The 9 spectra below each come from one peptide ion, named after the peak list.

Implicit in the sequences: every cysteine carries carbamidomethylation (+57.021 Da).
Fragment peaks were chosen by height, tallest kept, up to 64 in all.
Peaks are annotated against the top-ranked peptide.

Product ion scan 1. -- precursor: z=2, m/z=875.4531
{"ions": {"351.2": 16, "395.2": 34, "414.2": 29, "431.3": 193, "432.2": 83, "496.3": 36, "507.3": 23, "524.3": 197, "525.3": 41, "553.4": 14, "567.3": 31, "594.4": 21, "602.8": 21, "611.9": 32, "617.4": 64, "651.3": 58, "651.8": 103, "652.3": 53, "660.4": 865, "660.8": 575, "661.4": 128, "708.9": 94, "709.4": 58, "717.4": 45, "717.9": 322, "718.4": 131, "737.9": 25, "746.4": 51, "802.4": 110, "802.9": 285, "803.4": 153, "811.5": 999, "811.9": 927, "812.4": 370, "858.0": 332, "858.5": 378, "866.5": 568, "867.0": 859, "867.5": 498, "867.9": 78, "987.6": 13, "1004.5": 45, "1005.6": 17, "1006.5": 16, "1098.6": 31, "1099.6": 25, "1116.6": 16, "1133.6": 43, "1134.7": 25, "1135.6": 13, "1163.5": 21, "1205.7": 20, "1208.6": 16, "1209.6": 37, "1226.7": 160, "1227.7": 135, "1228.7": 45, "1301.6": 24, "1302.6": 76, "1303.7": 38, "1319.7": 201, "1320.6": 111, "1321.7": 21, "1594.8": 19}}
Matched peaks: 660.4 b(11)^2+, 866.5 p-H2O^2+, 1319.7 b(11), 524.3 b(4), 431.3 y(4), 1226.7 y(11), 1227.7 y(11) isotope, 1320.6 b(11) isotope, 802.4 b(14)^2+, 1302.6 b(11)-NH3, 617.4 y(6), 746.4 y(7), 717.4 b(6)-NH3, 1004.5 b(8), 1133.6 b(9), 525.3 b(4) isotope, 1303.7 b(11)-NH3 isotope, 1209.6 y(11)-NH3, 496.3 a(4), 395.2 b(3), 567.3 b(9)^2+, 414.2 y(4)-NH3, 1134.7 b(9) isotope, 1301.6 b(11)-H2O, 507.3 b(4)-NH3, 1005.6 b(8) isotope, 1208.6 y(11)-H2O, 1116.6 b(9)-NH3, 987.6 b(8)-NH3
Sequence: RTHEPIRNEADNGLK
Assignment confidence: near certain
Alternative assignments: none close
Modified residues: none | Error: -0.1 ppm

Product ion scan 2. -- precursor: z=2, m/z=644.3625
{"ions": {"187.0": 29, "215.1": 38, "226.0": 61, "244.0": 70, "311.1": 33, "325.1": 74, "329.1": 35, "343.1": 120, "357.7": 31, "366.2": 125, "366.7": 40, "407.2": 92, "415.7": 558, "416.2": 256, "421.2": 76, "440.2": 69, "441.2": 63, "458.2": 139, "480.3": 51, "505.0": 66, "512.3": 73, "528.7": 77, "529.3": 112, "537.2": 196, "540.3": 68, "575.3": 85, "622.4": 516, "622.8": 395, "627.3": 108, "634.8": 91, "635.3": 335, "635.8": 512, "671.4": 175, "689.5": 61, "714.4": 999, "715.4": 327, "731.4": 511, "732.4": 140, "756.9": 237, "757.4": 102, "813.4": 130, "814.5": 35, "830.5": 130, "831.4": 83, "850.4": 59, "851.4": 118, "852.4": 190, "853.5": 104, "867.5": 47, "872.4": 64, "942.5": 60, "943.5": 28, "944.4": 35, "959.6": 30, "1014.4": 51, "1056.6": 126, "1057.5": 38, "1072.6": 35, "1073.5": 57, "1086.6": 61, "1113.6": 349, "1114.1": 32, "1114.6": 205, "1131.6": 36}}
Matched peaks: 714.4 y(6)-NH3, 415.7 y(7)^2+, 635.8 p-H2O^2+, 731.4 y(6), 1113.6 b(10), 715.4 y(6)-NH3 isotope, 537.2 y(9)^2+, 732.4 y(6) isotope, 458.2 b(4), 830.5 y(7), 813.4 y(7)-NH3, 1056.6 y(9)-NH3, 366.2 y(6)^2+, 529.3 a(5), 831.4 y(7) isotope, 421.2 y(3), 440.2 b(4)-H2O, 540.3 b(5)-NH3, 942.5 y(8)-NH3, 850.4 b(8)-NH3, 1073.5 y(9), 1014.4 b(9), 480.3 y(8)^2+, 867.5 b(8), 215.1 b(2), 1057.5 y(9)-NH3 isotope, 329.1 b(3), 814.5 y(7)-NH3 isotope, 311.1 b(3)-H2O, 959.6 y(8), 187.0 a(2), 943.5 y(8)-NH3 isotope
Sequence: TLNEVPGRFVR
Assignment confidence: near certain
Alternative assignments: none close
Modified residues: none | Error: +0.7 ppm | Organism: Acidithiobacillus caldus

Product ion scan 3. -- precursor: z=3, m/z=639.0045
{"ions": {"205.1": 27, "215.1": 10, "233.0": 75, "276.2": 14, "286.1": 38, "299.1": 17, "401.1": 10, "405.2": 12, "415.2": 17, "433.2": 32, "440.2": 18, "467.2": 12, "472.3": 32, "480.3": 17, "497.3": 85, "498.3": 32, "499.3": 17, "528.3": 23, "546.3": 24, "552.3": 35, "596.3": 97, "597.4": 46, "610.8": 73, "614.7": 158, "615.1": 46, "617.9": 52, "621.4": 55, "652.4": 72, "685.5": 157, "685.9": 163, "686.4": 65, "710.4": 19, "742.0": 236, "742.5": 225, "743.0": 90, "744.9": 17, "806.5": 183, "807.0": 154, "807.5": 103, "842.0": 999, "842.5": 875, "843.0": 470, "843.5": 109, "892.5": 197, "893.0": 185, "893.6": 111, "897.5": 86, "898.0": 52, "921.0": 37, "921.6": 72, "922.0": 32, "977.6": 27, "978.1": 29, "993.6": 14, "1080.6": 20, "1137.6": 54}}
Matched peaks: 842.0 y(14)^2+, 742.0 y(12)^2+, 892.5 y(15)^2+, 806.5 y(13)^2+, 685.5 y(11)^2+, 233.0 b(2), 286.1 b(3)-H2O, 433.2 b(4), 205.1 a(2), 546.3 b(5), 528.3 b(5)-H2O
Sequence: MTAELENPYILLHDKK
Assignment confidence: very likely
Alternative assignments: none close
Modified residues: none | Error: -0.2 ppm | Organism: Acidithiobacillus caldus

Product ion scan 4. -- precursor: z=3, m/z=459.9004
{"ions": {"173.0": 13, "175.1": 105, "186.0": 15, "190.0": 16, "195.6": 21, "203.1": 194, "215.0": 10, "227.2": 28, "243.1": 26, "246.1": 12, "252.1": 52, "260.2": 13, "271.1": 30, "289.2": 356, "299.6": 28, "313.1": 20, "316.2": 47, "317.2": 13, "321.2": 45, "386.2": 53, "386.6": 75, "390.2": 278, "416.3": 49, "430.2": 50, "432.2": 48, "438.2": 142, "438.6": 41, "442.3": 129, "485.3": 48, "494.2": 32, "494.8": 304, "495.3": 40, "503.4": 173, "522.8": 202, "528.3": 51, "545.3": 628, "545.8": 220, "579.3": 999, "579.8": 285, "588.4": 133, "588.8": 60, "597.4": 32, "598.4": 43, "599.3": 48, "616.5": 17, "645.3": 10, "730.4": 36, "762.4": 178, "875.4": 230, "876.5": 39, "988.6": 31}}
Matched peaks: 579.3 y(11)-H2O^2+, 545.3 b(10)^2+, 289.2 y(3), 494.8 b(9)^2+, 390.2 y(4), 875.4 b(8), 522.8 y(10)-H2O^2+, 203.1 b(2), 762.4 b(7), 503.4 y(5), 438.2 b(8)^2+, 588.4 y(11)^2+, 175.1 y(1), 252.1 y(5)^2+, 485.3 y(5)-H2O, 316.2 b(3), 598.4 y(6)-H2O, 876.5 b(8) isotope, 988.6 b(9), 271.1 y(3)-H2O, 195.6 y(4)^2+, 616.5 y(6)
Sequence: AMLEDMAILTGGR
Assignment confidence: near certain
Alternative assignments: none close
Modified residues: none | Error: +0.1 ppm | Organism: Acidithiobacillus caldus

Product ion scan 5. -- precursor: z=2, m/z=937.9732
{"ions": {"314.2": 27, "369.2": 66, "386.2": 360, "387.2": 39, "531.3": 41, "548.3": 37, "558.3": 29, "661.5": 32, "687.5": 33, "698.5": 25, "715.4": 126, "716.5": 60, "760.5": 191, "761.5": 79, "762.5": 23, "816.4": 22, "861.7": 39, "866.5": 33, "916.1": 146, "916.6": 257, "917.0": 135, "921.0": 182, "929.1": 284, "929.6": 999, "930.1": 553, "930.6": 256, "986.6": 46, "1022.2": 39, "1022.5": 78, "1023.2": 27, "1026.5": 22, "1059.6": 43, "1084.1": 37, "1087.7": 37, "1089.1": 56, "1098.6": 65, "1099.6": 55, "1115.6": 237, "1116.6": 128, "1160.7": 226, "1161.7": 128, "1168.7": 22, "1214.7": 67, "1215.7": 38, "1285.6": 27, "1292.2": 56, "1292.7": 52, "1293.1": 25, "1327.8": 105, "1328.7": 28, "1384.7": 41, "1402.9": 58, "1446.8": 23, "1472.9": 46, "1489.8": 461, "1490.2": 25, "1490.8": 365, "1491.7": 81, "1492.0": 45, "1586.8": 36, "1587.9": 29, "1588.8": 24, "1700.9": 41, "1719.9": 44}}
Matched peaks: 1489.8 y(14), 386.2 b(4), 929.1 p-H2O^2+, 1115.6 b(11), 1160.7 y(11), 760.5 y(7), 1116.6 b(11) isotope, 1161.7 y(11) isotope, 715.4 b(7), 1327.8 b(13), 761.5 y(7) isotope, 1214.7 b(12), 369.2 b(4)-NH3, 1098.6 b(11)-NH3, 716.5 b(7) isotope, 1402.9 y(13), 1099.6 b(11)-NH3 isotope, 986.6 b(10), 1472.9 y(14)-NH3, 1059.6 y(10), 531.3 y(5)-NH3, 1384.7 b(14), 387.2 b(4) isotope, 1215.7 b(12) isotope, 548.3 y(5), 1087.7 a(11), 687.5 a(7), 661.5 y(6), 1328.7 b(13) isotope, 698.5 b(7)-NH3, 816.4 b(8)
Sequence: RGGDSLETVAEVLGMANR
Assignment confidence: near certain
Alternative assignments: none close
Modified residues: none | Error: +0.1 ppm | Organism: Acidithiobacillus caldus

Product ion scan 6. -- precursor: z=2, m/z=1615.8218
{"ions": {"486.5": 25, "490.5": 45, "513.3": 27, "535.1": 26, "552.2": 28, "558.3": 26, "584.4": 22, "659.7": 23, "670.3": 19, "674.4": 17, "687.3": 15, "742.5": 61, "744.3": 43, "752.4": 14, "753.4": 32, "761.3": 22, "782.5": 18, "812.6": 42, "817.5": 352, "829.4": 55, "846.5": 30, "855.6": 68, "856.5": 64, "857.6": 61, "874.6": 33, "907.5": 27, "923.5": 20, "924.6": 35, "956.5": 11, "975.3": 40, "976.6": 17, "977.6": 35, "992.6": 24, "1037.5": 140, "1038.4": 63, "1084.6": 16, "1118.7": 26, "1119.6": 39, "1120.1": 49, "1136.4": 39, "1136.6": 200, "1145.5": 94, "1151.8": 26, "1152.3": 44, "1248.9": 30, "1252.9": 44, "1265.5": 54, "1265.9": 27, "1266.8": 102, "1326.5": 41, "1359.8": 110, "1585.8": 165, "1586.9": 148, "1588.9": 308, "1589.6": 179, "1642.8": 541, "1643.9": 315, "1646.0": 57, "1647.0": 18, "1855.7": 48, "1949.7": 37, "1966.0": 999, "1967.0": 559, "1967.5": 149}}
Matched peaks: 1966.0 y(18), 1967.0 y(18) isotope, 1642.8 y(15), 817.5 y(7), 1643.9 y(15) isotope, 1588.9 b(14), 1136.6 b(10), 1585.8 y(14), 1586.9 y(14) isotope, 1037.5 b(9), 1359.8 y(12), 1145.5 y(10), 1038.4 b(9) isotope, 1646.0 b(15), 1265.5 b(11), 490.5 y(4), 744.3 b(7)-NH3, 1119.6 b(10)-NH3, 874.6 b(8), 846.5 a(8), 1118.7 b(10)-H2O, 761.3 b(7), 1647.0 b(15) isotope
Sequence: NPAYSDLLYVEPLLGPETINTLPDDTLEK
Assignment confidence: very likely
Alternative assignments: none close
Modified residues: none | Error: +0.3 ppm | Organism: Acidithiobacillus caldus

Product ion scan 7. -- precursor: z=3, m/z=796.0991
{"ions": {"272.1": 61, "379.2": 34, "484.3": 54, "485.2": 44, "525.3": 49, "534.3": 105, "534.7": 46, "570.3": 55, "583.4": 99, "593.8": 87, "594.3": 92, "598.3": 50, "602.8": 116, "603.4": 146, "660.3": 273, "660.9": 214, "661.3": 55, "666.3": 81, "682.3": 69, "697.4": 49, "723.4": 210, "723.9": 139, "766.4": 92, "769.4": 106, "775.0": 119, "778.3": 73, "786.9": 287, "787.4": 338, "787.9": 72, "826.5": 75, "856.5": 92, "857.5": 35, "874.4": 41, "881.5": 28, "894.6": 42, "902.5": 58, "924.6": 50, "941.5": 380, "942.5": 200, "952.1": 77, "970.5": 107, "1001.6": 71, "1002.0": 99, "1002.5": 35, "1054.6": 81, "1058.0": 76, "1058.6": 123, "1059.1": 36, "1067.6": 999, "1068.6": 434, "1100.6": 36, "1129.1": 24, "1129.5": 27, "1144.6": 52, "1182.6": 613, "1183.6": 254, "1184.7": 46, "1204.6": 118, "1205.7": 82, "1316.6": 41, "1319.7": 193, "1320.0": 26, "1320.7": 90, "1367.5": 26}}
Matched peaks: 1067.6 y(10), 1182.6 b(11), 1068.6 y(10) isotope, 941.5 b(9), 660.3 b(12)^2+, 1183.6 b(11) isotope, 723.4 y(13)^2+, 942.5 b(9) isotope, 1319.7 b(12), 1204.6 y(11), 602.8 y(11)^2+, 970.5 y(9), 769.4 y(7), 534.3 y(10)^2+ or b(15)-H2O^3+, 1002.0 b(19)^2+, 583.4 y(5), 856.5 y(8), 593.8 y(11)-H2O^2+, 1205.7 y(11) isotope, 1054.6 b(10), 952.1 b(18)^2+, 1058.0 b(20)^2+, 826.5 b(8), 272.1 y(2), 902.5 b(17)^2+, 484.3 y(4), 924.6 b(9)-NH3, 697.4 b(7), 525.3 b(5), 857.5 y(8) isotope
Sequence: VLGRVTAEDIQHPNSGEVVIPR
Assignment confidence: near certain
Alternative assignments: none close
Modified residues: none | Error: -0.4 ppm | Organism: Acidithiobacillus caldus

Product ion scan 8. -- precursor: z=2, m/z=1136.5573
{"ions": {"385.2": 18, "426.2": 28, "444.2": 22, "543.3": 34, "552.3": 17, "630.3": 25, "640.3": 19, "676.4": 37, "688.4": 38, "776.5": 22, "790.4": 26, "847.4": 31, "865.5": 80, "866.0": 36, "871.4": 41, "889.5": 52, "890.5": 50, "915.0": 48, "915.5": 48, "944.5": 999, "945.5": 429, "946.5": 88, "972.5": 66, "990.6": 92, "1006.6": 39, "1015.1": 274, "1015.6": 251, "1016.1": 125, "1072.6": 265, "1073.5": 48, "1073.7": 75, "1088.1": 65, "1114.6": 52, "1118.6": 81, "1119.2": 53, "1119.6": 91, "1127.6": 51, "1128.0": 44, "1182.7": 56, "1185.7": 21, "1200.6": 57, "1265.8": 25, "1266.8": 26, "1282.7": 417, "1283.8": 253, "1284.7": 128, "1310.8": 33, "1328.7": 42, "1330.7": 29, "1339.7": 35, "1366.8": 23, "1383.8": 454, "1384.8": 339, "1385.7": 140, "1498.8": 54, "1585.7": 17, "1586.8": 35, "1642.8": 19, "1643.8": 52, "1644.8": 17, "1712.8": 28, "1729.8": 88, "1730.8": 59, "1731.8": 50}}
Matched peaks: 944.5 y(8), 1383.8 y(12), 945.5 y(8) isotope, 1282.7 y(11), 1384.8 y(12) isotope, 1015.1 y(19)^2+, 1072.6 y(9), 1283.8 y(11) isotope, 990.6 b(11), 1729.8 y(16), 865.5 y(16)^2+, 972.5 b(11)-H2O, 1730.8 y(16) isotope, 1200.6 b(13), 1182.7 b(13)-H2O, 1498.8 y(13), 889.5 b(10), 1127.6 p-H2O^2+, 915.0 y(17)^2+, 1073.5 y(9) isotope, 1328.7 b(14), 871.4 b(10)-H2O, 676.4 y(5), 543.3 b(6), 1310.8 b(14)-H2O, 847.4 y(7), 426.2 b(5)-H2O, 1712.8 y(16)-NH3, 790.4 y(6), 1265.8 y(11)-NH3, 630.3 b(7), 1366.8 y(12)-NH3, 444.2 b(5), 1185.7 y(10)
Sequence: AGDTVVSGSDTPIKPGNCMPLR
Assignment confidence: near certain
Alternative assignments: none close
Modified residues: only the fixed ones | Error: +0.6 ppm | Organism: Acidithiobacillus caldus

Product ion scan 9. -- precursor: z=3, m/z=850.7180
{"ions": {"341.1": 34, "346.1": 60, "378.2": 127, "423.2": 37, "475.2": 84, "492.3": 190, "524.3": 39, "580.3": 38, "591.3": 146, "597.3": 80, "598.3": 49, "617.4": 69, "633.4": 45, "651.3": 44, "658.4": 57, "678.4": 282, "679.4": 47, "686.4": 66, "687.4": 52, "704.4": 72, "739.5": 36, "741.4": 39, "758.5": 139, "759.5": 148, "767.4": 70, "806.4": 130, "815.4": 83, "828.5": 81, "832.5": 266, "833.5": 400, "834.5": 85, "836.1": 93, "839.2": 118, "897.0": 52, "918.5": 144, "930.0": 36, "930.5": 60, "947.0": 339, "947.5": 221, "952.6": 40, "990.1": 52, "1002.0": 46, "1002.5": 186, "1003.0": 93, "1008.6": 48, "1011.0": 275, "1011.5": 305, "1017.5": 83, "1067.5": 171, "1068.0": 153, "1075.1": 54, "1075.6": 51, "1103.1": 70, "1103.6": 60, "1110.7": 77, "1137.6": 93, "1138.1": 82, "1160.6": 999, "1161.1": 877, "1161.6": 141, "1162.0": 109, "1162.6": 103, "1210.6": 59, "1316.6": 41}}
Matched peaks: 1160.6 y(19)^2+, 947.0 y(15)^2+, 1011.0 y(16)^2+, 1067.5 y(17)^2+, 918.5 y(7), 758.5 y(6), 1017.5 y(8), 1138.1 b(19)^2+, 767.4 b(13)^2+, 1103.1 y(18)^2+, 346.1 b(3), 1210.6 b(10), 658.4 b(6), 897.0 b(15)^2+, 1002.0 y(16)-H2O^2+, 952.6 b(8), 741.4 y(6)-NH3
Sequence: MVDALQFFEEHGEVCPAQWEK
Assignment confidence: near certain
Alternative assignments: none close
Modified residues: only the fixed ones | Error: -1.3 ppm | Organism: Acidithiobacillus caldus

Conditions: Biological source: Acidithiobacillus caldus. Part of a biomining project studying planktonic and mineral-attached (biofilm) cells of acidophilic bacteria during chalcopyrite bioleaching, alone or in combinations and inoculation orders. This dataset holds proteomes of planktonic Acidithiobacillus caldus cells. Peptides were generated by digestion with trypsin. These spectra were measured on LTQ Orbitrap Elite. Fragment masses are of low resolution, good to about 0.5 m/z.